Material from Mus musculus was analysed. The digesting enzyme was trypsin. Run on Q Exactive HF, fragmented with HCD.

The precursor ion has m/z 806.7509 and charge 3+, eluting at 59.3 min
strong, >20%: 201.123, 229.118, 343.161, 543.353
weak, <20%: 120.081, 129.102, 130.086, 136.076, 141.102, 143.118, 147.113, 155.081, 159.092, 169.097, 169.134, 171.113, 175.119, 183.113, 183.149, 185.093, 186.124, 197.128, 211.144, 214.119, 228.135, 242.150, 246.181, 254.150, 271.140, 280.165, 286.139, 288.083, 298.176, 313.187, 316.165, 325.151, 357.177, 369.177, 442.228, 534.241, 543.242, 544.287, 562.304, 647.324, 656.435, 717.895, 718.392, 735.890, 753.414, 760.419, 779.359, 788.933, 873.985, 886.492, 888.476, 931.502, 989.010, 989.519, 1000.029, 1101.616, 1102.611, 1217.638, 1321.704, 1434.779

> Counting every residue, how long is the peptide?
It contains 23 residues.

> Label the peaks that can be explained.
129.102	y(1)-H2O
130.086	y(1)-NH3
136.076	immonium Y
143.118	int(GL-CO)
147.113	y(1)
171.113	int(GL)
183.149	int(IP-CO)
185.093	int(PS)
186.124	int(NV-CO)
201.123	a(2)
211.144	int(IP)
214.119	int(NV)
228.135	int(LN)
229.118	b(2)
242.150	int(GLA)
246.181	y(2)
280.165	int(IPS-H2O)
286.139	int(DGL)
288.083	int(DDG)
298.176	int(IPS)
313.187	int(GLAA)
325.151	b(3)-H2O
343.161	b(3)
357.177	int(DGLA)
442.228	b(4)
543.353	y(5)
656.435	y(6)
717.895	y(13)(2+)
718.392	y(13)(2+)+i
753.414	y(14)(2+)
788.933	y(15)(2+)
873.985	y(17)(2+)
886.492	y(8)
931.502	y(18)(2+)
989.010	y(19)(2+)
989.519	y(19)(2+)+i
1101.616	y(10)
1102.611	y(10)+i
1321.704	y(12)
1434.779	y(13)

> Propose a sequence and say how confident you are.
DLNVDDGLAALGYSKDDIPSLVK
Posterior probability: 99%

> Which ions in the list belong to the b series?
b2, b3 and b4.